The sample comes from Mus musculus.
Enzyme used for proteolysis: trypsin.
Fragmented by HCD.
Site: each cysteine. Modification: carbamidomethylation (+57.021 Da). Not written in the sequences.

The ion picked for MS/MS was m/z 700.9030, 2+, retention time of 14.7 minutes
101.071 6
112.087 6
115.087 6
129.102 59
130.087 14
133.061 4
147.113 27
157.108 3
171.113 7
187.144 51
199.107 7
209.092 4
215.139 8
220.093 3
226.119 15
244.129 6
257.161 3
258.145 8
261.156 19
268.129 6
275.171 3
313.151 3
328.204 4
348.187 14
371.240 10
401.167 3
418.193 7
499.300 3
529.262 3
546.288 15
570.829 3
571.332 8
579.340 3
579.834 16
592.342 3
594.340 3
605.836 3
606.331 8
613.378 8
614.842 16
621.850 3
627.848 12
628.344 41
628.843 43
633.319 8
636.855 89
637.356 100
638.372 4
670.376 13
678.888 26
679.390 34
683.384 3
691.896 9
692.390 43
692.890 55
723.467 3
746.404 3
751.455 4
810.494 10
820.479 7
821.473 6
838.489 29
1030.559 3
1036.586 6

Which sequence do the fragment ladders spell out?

Precursor (2+) at m/z 700.9030: neutral mass 1399.791 Da.

In the y series, reading runs from the C-terminus and begins at water plus a proton (19.018):
y1 147.113: +128.095 = K
y2 261.156: +114.043 = N
y3 348.187: +87.031 = S
y5 546.288: +198.101 = tentatively P + T, order unknown
y6 633.319: +87.031 = S
y7 746.404: +113.085 = L/I
y9 1030.559: +284.155 = tentatively Q + R, order unknown
Remaining mass between the last y ion and MH+: 370.24 = residues left unassigned

Reading from the N-terminal end, the b series starts at a proton (1.007):
b2 215.139: +214.132 = tentatively L/I + T, order unknown
b3 371.240: +156.101 = R
b4 499.300: +128.060 = Q

The complement of y 746.404 lies 156.10 from b 499.300: R

What the steps support is (214.132 Da)RQRLS(198.101 Da)SNK; they leave the rest open. L stands for leucine or isoleucine, which have the same mass.

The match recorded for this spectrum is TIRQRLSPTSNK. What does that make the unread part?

TI weighs 214.132, for the gap of 214.132.
PT weighs 198.100, for the gap of 198.101.
Whole peptide: calculated 1399.790 Da, measured 1399.791.

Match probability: 99%
Peak annotations:
147.113 y1
261.156 y2
348.187 y3
546.288 y5
633.319 y6
746.404 y7
1030.559 y9
215.139 b2
371.240 b3
499.300 b4
570.829 b10²⁺
627.848 b11²⁺
129.102 y1-H2O
130.087 y1-NH3
244.129 y2-NH3
529.262 y5-NH3
638.372 b5-NH3
751.455 b6-NH3
838.489 b7-NH3
1036.586 b9-NH3
187.144 a2
691.896 precursor-H2O²⁺
692.390 precursor-NH3²⁺
101.071 immonium Q
112.087 immonium R-NH3
692.890 precursor-NH3²⁺ M+1